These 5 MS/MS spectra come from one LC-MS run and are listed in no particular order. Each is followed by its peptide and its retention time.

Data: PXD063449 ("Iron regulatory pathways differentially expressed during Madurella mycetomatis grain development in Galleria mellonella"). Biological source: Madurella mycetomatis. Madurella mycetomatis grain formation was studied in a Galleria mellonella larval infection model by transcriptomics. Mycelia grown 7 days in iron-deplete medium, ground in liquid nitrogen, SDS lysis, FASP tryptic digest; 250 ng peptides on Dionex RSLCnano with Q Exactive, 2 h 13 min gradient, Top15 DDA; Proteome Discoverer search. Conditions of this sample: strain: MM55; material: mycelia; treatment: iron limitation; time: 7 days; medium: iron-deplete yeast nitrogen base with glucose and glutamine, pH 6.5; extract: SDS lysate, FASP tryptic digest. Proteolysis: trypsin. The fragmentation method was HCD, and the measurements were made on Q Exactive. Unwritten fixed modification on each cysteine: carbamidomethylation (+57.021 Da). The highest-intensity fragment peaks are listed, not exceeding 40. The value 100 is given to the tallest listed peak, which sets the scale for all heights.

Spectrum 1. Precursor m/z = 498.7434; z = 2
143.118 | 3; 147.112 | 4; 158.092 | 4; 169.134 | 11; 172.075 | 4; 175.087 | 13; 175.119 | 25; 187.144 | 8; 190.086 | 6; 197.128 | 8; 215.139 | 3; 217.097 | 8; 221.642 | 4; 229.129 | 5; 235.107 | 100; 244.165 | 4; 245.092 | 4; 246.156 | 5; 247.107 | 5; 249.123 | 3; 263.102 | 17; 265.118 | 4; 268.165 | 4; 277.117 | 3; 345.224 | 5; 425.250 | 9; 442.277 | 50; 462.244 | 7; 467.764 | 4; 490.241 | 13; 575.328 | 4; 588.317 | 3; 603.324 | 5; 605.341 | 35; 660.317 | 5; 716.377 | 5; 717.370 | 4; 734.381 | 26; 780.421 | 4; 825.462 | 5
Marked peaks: 175.119: y1+ +R | 246.156: y2+ +A | 345.224: y3+ +V | 442.277: y4+ +P | 221.642: y4++ | 605.341: y5+ +Y | 734.381: y6+ +E | 263.102: b2+ +DF | 158.092: y1-NH3+ | 229.129: y2-NH3+ | 425.250: y4-NH3+ | 588.317: y5-NH3+ | 716.377: y6-H2O+ | 245.092: b2-H2O+ | 235.107: a2+ | 169.134: int. PV-CO | 197.128: int. PV | 249.123: int. FE-CO | 268.165: int. PVA | 277.117: int. FE
Candidates, best first:
#1 DFEYPVAR - 99%
RT (min): 37.6

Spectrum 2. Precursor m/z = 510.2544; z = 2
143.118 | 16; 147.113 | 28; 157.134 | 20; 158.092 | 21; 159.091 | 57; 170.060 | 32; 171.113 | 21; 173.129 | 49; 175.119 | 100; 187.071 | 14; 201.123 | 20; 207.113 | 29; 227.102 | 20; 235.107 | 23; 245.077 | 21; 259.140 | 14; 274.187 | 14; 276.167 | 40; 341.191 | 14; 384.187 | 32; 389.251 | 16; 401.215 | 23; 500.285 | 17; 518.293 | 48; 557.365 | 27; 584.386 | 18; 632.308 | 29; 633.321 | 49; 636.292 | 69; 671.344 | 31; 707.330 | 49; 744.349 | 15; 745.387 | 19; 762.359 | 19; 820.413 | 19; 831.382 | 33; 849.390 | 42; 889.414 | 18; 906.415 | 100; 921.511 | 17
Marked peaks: 175.119: y1+ +R | 276.167: y2+ +T | 389.251: y3+ +L | 518.293: y4+ +E | 633.321: y5+ +D | 762.359: y6+ +E | 849.390: y7+ +S | 906.415: y8+ +G | 171.113: b2+ +LG | 158.092: y1-NH3+ | 259.140: y2-NH3+ | 500.285: y4-H2O+ | 831.382: y7-H2O+ | 143.118: a2+ | 245.077: int. ED
Candidates, best first:
#1 LGSEDELTR - 99%
RT (min): 22.2

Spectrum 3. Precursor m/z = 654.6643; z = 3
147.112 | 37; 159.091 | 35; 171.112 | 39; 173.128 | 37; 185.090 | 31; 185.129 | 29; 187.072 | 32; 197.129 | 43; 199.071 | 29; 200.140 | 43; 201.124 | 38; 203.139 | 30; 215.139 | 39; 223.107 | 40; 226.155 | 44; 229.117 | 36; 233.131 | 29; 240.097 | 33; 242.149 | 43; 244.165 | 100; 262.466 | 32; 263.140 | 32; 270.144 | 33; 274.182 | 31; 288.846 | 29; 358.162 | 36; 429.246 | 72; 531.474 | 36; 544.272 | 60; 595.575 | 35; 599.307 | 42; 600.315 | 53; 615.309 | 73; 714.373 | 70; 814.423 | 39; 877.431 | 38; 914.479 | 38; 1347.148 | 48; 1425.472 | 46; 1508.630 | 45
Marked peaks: 147.112: y1+ +K | 244.165: y2+ +P | 429.246: y4+ +AN | 544.272: y5+ +D | 615.309: y6+ +A | 714.373: y7+ +V | 358.162: b3+ +LED | 599.307: b5+ +LQ | 226.155: y2-H2O+ | 215.139: a2+
Candidates, best first:
#1 LEDLQQSYASIVADANPK - 98%
RT (min): 61.7

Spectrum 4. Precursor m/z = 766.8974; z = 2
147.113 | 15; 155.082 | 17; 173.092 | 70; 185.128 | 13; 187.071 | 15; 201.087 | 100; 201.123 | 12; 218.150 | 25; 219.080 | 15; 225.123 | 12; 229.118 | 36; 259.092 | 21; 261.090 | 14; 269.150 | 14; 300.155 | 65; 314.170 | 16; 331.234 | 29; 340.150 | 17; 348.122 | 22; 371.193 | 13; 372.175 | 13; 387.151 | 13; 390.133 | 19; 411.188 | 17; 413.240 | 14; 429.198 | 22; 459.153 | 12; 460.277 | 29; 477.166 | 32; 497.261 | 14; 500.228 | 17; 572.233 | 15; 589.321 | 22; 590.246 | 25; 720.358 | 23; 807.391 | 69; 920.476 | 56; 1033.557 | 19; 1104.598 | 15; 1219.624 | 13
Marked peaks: 147.113: y1+ +K | 218.150: y2+ +A | 331.234: y3+ +L | 460.277: y4+ +E | 589.321: y5+ +E | 720.358: y6+ +M | 807.391: y7+ +S | 920.476: y8+ +L | 1033.557: y9+ +L | 1104.598: y10+ +A | 1219.624: y11+ +D | 201.087: b2+ +AE | 314.170: b3+ +L | 429.198: b4+ +D | 201.123: y2-NH3+ | 411.188: b4-H2O+ | 173.092: a2+ | 185.128: int. AL | 187.071: int. DA | 219.080: int. SM | 229.118: int. LD | 259.092: int. EE | 261.090: int. ME | 300.155: int. LDA | 348.122: int. SME | 372.175: int. EEL | 390.133: int. MEE | 413.240: int. LDAL | 477.166: int. SMEE
Candidates, best first:
#1 AELDALLSMEELAK - 99%
RT (min): 79.8

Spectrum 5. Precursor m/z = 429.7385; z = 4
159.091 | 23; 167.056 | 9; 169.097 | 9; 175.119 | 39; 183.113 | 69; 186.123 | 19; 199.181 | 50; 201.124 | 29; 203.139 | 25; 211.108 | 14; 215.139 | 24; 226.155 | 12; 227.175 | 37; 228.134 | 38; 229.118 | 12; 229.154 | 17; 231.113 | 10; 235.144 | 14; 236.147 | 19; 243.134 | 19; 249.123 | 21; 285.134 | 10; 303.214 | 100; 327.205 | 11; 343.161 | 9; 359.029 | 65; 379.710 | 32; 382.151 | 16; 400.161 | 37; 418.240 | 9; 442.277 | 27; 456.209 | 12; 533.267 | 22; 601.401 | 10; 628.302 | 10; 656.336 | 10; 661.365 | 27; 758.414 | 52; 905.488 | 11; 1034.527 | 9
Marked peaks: 175.119: y1+ +R | 303.214: y2+ +K | 418.240: y3+ +D | 533.267: y4+ +D | 661.365: y5+ +K | 758.414: y6+ +P | 379.710: y6++ | 905.488: y7+ +F | 1034.527: y8+ +E | 228.134: b2+ +IN | 327.205: b3+ +V | 211.108: b2-NH3+ | 343.161: int. NVE | 456.209: int. PKDD
Candidates, best first:
#1 INVEIIEFPKDDKR - 99%
RT (min): 41.5